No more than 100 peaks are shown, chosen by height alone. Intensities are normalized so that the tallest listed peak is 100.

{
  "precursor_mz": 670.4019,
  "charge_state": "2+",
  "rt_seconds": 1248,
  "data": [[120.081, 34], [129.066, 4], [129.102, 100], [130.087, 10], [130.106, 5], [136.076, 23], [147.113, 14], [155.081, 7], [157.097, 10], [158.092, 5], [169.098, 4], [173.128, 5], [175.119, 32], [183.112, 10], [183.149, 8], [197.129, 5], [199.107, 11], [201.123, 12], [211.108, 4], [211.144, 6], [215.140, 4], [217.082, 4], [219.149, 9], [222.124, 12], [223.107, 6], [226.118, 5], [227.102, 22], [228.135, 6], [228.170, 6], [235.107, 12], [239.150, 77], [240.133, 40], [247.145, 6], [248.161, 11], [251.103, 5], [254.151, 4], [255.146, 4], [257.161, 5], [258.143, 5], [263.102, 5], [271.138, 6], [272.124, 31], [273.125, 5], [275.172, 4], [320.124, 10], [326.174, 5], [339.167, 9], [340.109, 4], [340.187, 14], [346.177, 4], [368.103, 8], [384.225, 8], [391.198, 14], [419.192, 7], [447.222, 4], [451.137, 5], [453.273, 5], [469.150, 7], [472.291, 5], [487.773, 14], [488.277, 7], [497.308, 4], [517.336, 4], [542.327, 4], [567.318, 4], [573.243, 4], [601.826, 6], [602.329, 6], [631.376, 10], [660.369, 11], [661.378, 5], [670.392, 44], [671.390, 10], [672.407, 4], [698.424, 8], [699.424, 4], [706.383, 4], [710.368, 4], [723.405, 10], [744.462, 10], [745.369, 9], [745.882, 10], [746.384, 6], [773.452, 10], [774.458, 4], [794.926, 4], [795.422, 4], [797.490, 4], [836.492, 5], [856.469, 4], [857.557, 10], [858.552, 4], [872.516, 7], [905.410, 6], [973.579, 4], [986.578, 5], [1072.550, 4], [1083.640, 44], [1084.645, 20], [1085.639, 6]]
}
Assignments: 147.11 -> y1+ +K, 248.16 -> y2+ +T, 517.34 -> y4+ +K[Formyl]I, 631.38 -> y5+ +N, 744.46 -> y6+ +L, 857.56 -> y7+ +L, 986.58 -> y8+ +E, 1083.64 -> y9+ +P, 542.33 -> y9++, 257.16 -> b2+ +QK, 129.10 -> y1-H2O+, 130.09 -> y1-NH3+, 239.15 -> b2-H2O+, 240.13 -> b2-NH3+, 340.19 -> int PEL, 384.23 -> int LNK[Formyl], 453.27 -> int PELL, 497.31 -> int LLNK[Formyl], 567.32 -> int PELLN, 723.41 -> int PELLNK[Formyl], 130.11 -> y1-H2O+ M+1, 1084.65 -> y9+ M+1, 1085.64 -> y9+ M+2
Proposed peptides:
- QKPELLNK[Formyl]ITK	0.90
Mods: formylation on K8; Monoisotopic mass: 1338.7871 Da; Precursor mass error: +1.6 ppm; Intensity explained: 40%; Cleavages seen: 8 of 10; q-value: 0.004; Neutral mass: 1338.789 Da; Residues whose order the peaks leave open: Q1-K2, K8-I9

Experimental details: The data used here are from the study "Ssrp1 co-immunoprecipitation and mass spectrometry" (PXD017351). Organism: Mus musculus. Conditions of this sample: strain: E14 embryonic stem cells; material: cells; treatment: bait: 3HA-Ssrp1; extract: anti-HA immunoprecipitation. enzyme=trypsin. Instrument: Q Exactive, HCD.